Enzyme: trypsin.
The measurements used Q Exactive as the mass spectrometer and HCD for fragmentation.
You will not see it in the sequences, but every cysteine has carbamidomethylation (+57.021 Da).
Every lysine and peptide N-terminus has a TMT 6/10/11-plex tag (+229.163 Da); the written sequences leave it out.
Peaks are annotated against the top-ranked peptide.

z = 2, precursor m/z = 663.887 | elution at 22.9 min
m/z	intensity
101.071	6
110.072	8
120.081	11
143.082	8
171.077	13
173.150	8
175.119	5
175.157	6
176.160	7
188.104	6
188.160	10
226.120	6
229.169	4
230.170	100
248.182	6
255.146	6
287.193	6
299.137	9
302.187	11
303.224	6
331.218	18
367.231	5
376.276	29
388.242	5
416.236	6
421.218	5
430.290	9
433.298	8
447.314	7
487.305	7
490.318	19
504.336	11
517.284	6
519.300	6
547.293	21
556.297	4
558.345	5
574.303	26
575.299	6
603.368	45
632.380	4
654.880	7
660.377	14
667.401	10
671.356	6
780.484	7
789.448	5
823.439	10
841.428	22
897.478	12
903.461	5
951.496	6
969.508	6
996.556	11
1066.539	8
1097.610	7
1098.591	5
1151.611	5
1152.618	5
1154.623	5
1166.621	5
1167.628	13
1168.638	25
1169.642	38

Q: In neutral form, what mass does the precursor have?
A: Taking the proton mass 1.00728 off the m/z and then multiplying by 2 gives 1325.759 Da.

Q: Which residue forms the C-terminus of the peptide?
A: It is lysine (K).

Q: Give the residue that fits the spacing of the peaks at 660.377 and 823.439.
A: The peaks are 163.062 apart, matching tyrosine (Y) with residue mass 163.063.

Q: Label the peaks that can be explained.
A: [(101.071, "Imm-Q"), (230.170, "cleaved tag"), (303.224, "a1"), (331.218, "b1"), (376.276, "y1"), (487.305, "y2-NH3"), (504.336, "y2"), (519.300, "a3"), (547.293, "b3"), (632.380, "a4"), (654.880, "prec-H2O^2+"), (660.377, "b4"), (667.401, "y3"), (780.484, "y4"), (823.439, "b5"), (951.496, "b6"), (996.556, "y6")]

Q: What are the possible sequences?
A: TSELYQK, firm